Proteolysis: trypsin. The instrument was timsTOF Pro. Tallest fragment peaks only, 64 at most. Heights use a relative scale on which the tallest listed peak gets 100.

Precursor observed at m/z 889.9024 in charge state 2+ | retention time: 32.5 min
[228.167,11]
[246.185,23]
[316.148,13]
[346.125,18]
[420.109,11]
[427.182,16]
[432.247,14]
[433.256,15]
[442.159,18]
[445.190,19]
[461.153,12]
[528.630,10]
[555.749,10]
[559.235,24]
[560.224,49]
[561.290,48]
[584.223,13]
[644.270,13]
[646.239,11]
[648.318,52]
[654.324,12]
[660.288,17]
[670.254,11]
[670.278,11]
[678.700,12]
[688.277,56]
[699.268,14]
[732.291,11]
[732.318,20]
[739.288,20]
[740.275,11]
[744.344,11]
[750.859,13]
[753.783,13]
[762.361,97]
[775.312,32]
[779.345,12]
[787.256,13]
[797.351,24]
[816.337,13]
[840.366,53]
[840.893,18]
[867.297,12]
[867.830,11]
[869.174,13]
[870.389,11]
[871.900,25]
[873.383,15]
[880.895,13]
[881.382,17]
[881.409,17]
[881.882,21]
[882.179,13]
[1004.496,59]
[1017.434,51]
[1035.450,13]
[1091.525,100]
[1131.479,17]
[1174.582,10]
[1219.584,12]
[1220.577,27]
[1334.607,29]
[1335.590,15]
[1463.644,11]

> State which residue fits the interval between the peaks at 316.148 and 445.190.
Difference 129.042, in line with glutamate (E) (residue mass 129.043).

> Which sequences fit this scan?
1. VSEEDQSLENSEADVK [99%]

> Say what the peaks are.
246.185 is y2, 316.148 is b3, 346.125 is int. SEE, 427.182 is b4-H2O, 432.247 is y4, 445.190 is b4, 461.153 is int. SEED, 560.224 is b5, 561.290 is y5, 648.318 is y6, 660.288 is a6, 670.278 is b6-H2O, 688.277 is b6, 732.318 is y13++, 744.344 is y7-H2O, 762.361 is y7, 775.312 is b7, 840.366 is y15++, 870.389 is b8-H2O, 873.383 is y8-H2O, 880.895 is precursor-H2O++, 881.382 is precursor-NH3++, 881.882 is precursor-NH3++ 13C, 1004.496 is y9, 1017.434 is b9, 1091.525 is y10, 1131.479 is b10, 1219.584 is y11, 1334.607 is y12, 1463.644 is y13

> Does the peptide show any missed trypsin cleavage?
The peptide contains none.

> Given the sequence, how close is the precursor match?
Against the calculated m/z of 889.9000, the error is +2.7 ppm.

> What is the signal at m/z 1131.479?
m/z 1131.479 is due to b10, that is, the first 10 residues (VSEEDQSLEN), charge 1+.

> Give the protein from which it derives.
ATP-binding cassette sub-family A member 2 (ABCA2, Q9BZC7), residues 1321 to 1336.